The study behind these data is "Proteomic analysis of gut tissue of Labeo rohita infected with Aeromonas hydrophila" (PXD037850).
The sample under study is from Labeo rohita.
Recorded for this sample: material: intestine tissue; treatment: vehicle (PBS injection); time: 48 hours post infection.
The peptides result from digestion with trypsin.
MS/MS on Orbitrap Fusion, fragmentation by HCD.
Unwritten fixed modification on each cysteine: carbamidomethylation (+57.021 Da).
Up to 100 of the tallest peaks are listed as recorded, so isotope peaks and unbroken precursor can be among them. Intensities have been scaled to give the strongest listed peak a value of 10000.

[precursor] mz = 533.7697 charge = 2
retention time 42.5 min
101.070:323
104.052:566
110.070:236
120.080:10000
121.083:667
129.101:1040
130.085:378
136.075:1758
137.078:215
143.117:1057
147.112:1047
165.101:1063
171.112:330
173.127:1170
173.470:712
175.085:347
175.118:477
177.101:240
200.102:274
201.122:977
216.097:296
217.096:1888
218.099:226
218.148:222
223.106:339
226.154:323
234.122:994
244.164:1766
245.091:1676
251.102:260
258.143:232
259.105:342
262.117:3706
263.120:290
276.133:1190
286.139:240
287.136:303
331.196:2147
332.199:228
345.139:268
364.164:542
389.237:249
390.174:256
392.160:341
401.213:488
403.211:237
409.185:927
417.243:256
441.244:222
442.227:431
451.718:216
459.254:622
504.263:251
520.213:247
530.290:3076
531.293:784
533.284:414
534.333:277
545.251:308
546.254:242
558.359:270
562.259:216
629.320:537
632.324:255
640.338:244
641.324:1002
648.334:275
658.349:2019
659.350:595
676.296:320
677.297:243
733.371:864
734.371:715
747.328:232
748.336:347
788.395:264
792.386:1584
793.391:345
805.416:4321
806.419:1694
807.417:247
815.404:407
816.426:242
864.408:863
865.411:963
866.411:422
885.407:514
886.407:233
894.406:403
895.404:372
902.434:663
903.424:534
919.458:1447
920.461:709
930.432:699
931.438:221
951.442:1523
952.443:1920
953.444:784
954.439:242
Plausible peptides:
1) FNFQAQSPK: near certain, 99%
Elemental formula: C49H71N13O14
Calculated mass: 1065.5243 Da
Precursor error: +0.5 ppm
Explained intensity: 59%
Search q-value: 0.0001
Measured neutral mass: 1065.525 Da
Fragment assignments: 147.112 = y1, 244.164 = y2, 331.196 = y3, 459.254 = y4, 530.290 = y5, 658.349 = y6, 805.416 = y7, 403.211 = y7^2+, 919.458 = y8, 262.117 = b2, 409.185 = b3, 129.101 = y1-H2O, 130.085 = y1-NH3, 226.154 = y2-H2O, 441.244 = y4-H2O, 442.227 = y4-NH3, 640.338 = y6-H2O, 641.324 = y6-NH3, 788.395 = y7-NH3, 902.434 = y8-NH3, 451.718 = y8-NH3^2+, 245.091 = b2-NH3, 392.160 = b3-NH3, 520.213 = b4-NH3, 234.122 = a2, 200.102 = internal-QA, 216.097 = internal-QS, 276.133 = internal-FQ, 287.136 = internal-AQS, 390.174 = internal-NFQ, 101.070 = immonium Q, 120.080 = immonium F, 121.083 = immonium F isotope, 263.120 = b2 isotope, 332.199 = y3 isotope, 531.293 = y5 isotope, 659.350 = y6 isotope, 806.419 = y7 isotope, 807.417 = y7 2nd isotope, 920.461 = y8 isotope
Probably co-isolated: ISMTQDLEK, charge 2, m/z 532.77; its peaks: 201.122 = b2, 389.237 = y3, 504.263 = y4, 632.324 = y5, 676.296 = b6, 733.371 = y6, 864.408 = y7, 951.442 = y8